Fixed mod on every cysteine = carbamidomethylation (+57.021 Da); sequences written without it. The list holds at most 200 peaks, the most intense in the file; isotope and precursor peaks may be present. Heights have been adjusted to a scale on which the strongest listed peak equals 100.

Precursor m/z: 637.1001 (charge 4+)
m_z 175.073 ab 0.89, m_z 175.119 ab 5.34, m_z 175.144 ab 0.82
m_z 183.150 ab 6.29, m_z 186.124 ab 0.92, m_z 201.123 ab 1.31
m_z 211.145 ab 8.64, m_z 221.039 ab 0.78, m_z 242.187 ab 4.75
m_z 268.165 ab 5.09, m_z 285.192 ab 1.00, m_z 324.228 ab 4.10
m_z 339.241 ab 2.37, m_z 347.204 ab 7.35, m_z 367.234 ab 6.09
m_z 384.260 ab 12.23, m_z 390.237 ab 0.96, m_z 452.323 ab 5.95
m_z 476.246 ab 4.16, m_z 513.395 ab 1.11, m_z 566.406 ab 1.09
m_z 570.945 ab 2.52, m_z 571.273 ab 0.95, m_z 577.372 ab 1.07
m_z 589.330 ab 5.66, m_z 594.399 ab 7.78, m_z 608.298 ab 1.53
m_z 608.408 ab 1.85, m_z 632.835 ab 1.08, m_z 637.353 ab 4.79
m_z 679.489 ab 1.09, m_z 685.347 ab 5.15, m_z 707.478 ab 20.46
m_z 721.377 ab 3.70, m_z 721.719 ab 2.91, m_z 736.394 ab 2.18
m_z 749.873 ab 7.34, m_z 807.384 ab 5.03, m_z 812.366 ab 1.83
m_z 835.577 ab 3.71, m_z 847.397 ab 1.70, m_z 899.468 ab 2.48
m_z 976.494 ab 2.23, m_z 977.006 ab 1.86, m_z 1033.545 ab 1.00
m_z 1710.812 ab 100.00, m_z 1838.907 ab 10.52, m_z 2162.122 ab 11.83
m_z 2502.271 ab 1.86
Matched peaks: 175.119 y1 +R, 347.204 y3 +AT, 476.246 y4 +E, 589.330 y5 +I, 736.394 y6 +F, 899.468 y7 +Y, 685.347 y11^2, 749.873 y12^2 +E, 807.384 y13^2 +D, 1710.812 y14 +P, 570.945 y14^3, 1838.907 y15 +K, 976.494 y16^2 +L, 2162.122 y18 +PL, 721.377 y18^3, 186.124 b2 +KG, 285.192 b3 +V, 384.260 b4 +V, 594.399 b6 +PL, 707.478 b7 +L, 835.577 b8 +K, 847.397 y14-NH3^2, 268.165 b3-NH3, 367.234 b4-NH3, 577.372 b6-NH3, 566.406 a6, 679.489 a7, 632.835 prec-NH3^4, 183.150 PL-CO internal, 211.145 PL internal, 242.187 LK internal, 324.228 PLL internal, 339.241 LKP internal, 452.323 PLLK internal
Putative peptide: KGVVPLLKPDEARNEYFIEATR [confident, 99%]
PTMs: none; Elemental formula: C115H185N31O34; Monoisotopic mass: 2544.3700 Da; Mass error: +0.5 ppm; Cleavages seen: 15 of 21; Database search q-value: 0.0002; Measured neutral mass: 2544.371 Da

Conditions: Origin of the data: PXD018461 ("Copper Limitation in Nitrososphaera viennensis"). The sample was obtained from Nitrososphaera viennensis EN76. The sample: strain: EN76; material: cells; treatment: copper limitation (TETA chelator); time: 13 days; extract: TRIzol protein extract. Protease: trypsin. Source instrument: Q Exactive Plus. Fragment m/z values are singly charged equivalents where a charge could be assigned, and as recorded otherwise.